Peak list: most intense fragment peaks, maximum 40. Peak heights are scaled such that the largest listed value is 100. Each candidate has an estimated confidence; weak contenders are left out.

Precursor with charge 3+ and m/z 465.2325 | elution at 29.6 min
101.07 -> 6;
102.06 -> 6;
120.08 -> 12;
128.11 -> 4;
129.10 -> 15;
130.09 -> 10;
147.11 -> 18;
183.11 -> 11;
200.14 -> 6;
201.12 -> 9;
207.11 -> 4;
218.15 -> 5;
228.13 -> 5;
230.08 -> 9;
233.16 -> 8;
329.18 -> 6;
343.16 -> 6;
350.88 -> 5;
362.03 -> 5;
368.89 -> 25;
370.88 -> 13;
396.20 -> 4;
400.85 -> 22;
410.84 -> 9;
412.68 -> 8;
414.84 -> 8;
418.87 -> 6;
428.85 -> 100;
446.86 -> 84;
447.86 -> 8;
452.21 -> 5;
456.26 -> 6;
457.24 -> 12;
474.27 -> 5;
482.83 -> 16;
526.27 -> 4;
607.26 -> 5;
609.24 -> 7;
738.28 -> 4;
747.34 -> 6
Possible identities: {"LNDLEEALQQAK plus a sodium ion in place of a proton (+21.982 Da), site not determined": 0.90}
From protein: Keratin, type II cytoskeletal 2 epidermal (KRT2, P35908)
Protein positions: 442-453
Measured neutral mass: 1392.676 Da
Labelled peaks:
101.07 -> 6 <imm Q>;
102.06 -> 6 <imm E>;
120.08 -> 12 <unassigned>;
128.11 -> 4 <unassigned>;
129.10 -> 15 <y1-H2O>;
130.09 -> 10 <y1-NH3>;
147.11 -> 18 <y1>;
183.11 -> 11 <unassigned>;
200.14 -> 6 <a2>;
201.12 -> 9 <y2-NH3>;
207.11 -> 4 <unassigned>;
218.15 -> 5 <y2>;
228.13 -> 5 <b2>;
230.08 -> 9 <unassigned>;
233.16 -> 8 <unassigned>;
329.18 -> 6 <y3-NH3>;
343.16 -> 6 <b3>;
350.88 -> 5 <unassigned>;
362.03 -> 5 <unassigned>;
368.89 -> 25 <unassigned>;
370.88 -> 13 <unassigned>;
396.20 -> 4 <unassigned>;
400.85 -> 22 <unassigned>;
410.84 -> 9 <unassigned>;
412.68 -> 8 <unassigned>;
414.84 -> 8 <unassigned>;
418.87 -> 6 <unassigned>;
428.85 -> 100 <unassigned>;
446.86 -> 84 <unassigned>;
447.86 -> 8 <unassigned>;
452.21 -> 5 <unassigned>;
456.26 -> 6 <y4-H2O>;
457.24 -> 12 <y4-NH3>;
474.27 -> 5 <y4>;
482.83 -> 16 <unassigned>;
526.27 -> 4 <y9++>;
607.26 -> 5 <b5>;
609.24 -> 7 <unassigned>;
738.28 -> 4 <unassigned>;
747.34 -> 6 <unassigned>

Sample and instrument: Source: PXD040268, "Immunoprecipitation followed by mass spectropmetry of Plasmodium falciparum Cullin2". The sample comes from Plasmodium falciparum 3D7. Experimental condition: material: asexual blood-stage parasites (saponin-isolated); extract: anti-HA immunoprecipitate. Cleavage enzyme: trypsin. How were the spectra acquired? On Q Exactive HF, using HCD.